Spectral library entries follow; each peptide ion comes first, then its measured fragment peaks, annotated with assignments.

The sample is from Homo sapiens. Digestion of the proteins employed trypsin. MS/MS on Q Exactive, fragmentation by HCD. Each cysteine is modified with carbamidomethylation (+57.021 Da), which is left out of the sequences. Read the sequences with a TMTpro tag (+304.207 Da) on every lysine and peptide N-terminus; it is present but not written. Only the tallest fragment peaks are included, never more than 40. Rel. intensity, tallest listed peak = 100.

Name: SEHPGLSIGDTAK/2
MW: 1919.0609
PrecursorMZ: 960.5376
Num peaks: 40
110.072 8 Imm-H
175.119 6
230.170 24
232.177 6
233.180 7
235.119 7 internal HP
305.214 16 whole tag
324.119 6
337.187 10
355.197 7 internal PGLS
392.246 26 b1
395.156 6
451.320 33 y1
493.294 18 a2
521.289 65 b2
522.356 16 y2
623.404 36 y3
630.353 61 a3
640.333 17 b3-H2O
658.347 100 b3
738.432 7 y4
795.453 28 y5
812.420 15 b5
897.511 16 a6
908.537 9 y6
925.505 15 b6
994.526 11 b7-H2O
995.571 15 y7
1012.538 8 b7
1102.590 7
1105.602 6
1106.604 7
1107.610 14 b8-H2O
1165.674 8 y9
1262.727 44 y10
1297.670 18 b10
1759.929 10
1762.945 9
1763.947 12
1764.950 14
ID confidence: 99%

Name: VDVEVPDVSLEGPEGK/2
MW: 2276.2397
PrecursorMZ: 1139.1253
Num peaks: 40
213.087 6 internal PD
230.170 19
232.176 4
233.180 6
305.214 20 whole tag
312.155 5 internal VPD
344.145 3 internal DVE
376.287 17 a1
381.176 5
388.287 5
399.187 4 internal PDVS
404.282 33 b1
451.319 15 y1
508.341 32 y2
518.305 3
519.309 68 b2
562.295 2
590.382 6 a3
618.377 27 b3
719.425 12 a4
734.435 27 y4
746.417 5
747.419 100 b4
791.457 52 y5
818.493 12 a5
846.488 60 b5
902.490 7 y6-H2O
920.499 17 y6
1033.583 8 y7
1058.567 12 b7
1120.615 11 y8
1157.636 4 b8
1219.684 7 y9
1244.667 3 b9
1276.648 3
1413.752 3 y11-H2O
1431.763 23 y11
1486.798 3 b11
1530.832 3 y12
2122.123 3
ID confidence: 99%

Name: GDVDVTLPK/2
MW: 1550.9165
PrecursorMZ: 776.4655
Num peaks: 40
161.800 4
230.170 23
232.177 5
233.180 6
305.214 12 whole tag
319.210 3
362.235 12 b1
387.237 4
388.238 5
388.288 5
392.250 5
409.440 3
451.320 11 y1
477.263 32 b2
525.302 3
547.368 6
548.373 100 y2
576.330 7 b3
612.331 3
630.343 3
647.186 4
661.454 12 y3
690.355 3
691.358 59 b4
762.431 3 a5
762.504 7 y4
790.428 24 b5
847.442 8
861.575 5 y5
863.477 3 a6
873.465 19 b6-H2O
891.474 33 b6
960.535 2
976.564 4 a7
986.549 12 b7-H2O
1004.557 21 b7
1391.773 6
1394.786 5
1395.807 4
1396.795 5
ID confidence: 99%